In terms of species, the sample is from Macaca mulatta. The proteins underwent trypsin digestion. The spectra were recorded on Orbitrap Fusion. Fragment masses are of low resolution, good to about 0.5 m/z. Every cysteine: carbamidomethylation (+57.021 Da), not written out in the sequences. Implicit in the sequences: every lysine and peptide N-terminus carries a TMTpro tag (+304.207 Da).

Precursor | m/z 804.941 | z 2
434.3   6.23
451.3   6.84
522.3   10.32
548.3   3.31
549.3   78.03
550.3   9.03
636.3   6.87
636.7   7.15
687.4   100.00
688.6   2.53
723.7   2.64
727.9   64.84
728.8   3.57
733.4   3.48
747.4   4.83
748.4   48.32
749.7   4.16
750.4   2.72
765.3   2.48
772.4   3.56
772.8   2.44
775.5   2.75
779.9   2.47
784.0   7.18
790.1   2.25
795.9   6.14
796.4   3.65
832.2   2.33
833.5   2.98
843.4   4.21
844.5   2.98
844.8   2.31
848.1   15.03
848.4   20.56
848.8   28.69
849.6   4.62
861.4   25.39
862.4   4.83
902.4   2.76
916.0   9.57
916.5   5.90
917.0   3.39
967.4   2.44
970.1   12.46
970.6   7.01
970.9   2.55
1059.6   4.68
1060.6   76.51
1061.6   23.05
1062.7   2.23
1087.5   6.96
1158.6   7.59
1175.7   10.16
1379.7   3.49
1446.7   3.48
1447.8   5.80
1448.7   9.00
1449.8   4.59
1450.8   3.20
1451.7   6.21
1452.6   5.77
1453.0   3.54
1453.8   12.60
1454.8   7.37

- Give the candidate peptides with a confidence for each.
  EDPSQPEAK 99%

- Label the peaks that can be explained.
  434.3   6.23 unassigned
451.3   6.84 y1+
522.3   10.32 y2+
548.3   3.31 unassigned
549.3   78.03 b2+
550.3   9.03 b2+ isotope
636.3   6.87 unassigned
636.7   7.15 unassigned
687.4   100.00 unassigned
688.6   2.53 unassigned
723.7   2.64 unassigned
727.9   64.84 unassigned
728.8   3.57 unassigned
733.4   3.48 b4+
747.4   4.83 unassigned
748.4   48.32 y4+
749.7   4.16 unassigned
750.4   2.72 unassigned
765.3   2.48 unassigned
772.4   3.56 unassigned
772.8   2.44 unassigned
775.5   2.75 unassigned
779.9   2.47 unassigned
784.0   7.18 unassigned
790.1   2.25 unassigned
795.9   6.14 prec-H2O++
796.4   3.65 unassigned
832.2   2.33 unassigned
833.5   2.98 unassigned
843.4   4.21 b5-H2O+
844.5   2.98 unassigned
844.8   2.31 unassigned
848.1   15.03 unassigned
848.4   20.56 unassigned
848.8   28.69 unassigned
849.6   4.62 unassigned
861.4   25.39 b5+
862.4   4.83 b5+ isotope
902.4   2.76 unassigned
916.0   9.57 unassigned
916.5   5.90 unassigned
917.0   3.39 unassigned
967.4   2.44 unassigned
970.1   12.46 unassigned
970.6   7.01 unassigned
970.9   2.55 unassigned
1059.6   4.68 unassigned
1060.6   76.51 y7+
1061.6   23.05 y7+ isotope
1062.7   2.23 unassigned
1087.5   6.96 b7+
1158.6   7.59 unassigned
1175.7   10.16 y8+
1379.7   3.49 unassigned
1446.7   3.48 unassigned
1447.8   5.80 unassigned
1448.7   9.00 unassigned
1449.8   4.59 unassigned
1450.8   3.20 unassigned
1451.7   6.21 unassigned
1452.6   5.77 unassigned
1453.0   3.54 unassigned
1453.8   12.60 unassigned
1454.8   7.37 unassigned